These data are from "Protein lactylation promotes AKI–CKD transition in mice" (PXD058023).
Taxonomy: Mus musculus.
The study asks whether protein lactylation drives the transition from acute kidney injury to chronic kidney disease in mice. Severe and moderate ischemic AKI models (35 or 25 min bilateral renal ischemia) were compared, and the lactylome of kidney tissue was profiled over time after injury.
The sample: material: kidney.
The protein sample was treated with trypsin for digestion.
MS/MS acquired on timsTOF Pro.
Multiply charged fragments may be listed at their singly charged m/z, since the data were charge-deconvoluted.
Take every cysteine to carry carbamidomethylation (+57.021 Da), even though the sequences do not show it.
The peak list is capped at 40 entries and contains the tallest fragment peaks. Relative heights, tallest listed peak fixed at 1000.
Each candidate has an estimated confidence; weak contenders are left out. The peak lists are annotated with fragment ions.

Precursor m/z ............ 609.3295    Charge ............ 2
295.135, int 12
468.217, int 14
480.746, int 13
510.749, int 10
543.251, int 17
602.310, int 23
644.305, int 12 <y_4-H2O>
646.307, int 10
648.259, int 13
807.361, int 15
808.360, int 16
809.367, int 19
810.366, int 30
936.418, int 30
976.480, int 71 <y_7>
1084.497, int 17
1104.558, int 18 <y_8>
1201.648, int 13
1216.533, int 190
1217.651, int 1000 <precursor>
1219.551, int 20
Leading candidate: IKGEKDWQK(+86.04) (0.30); or IKGEK(+86.04)DWQK (0.10)
The peaks do not settle the modification site.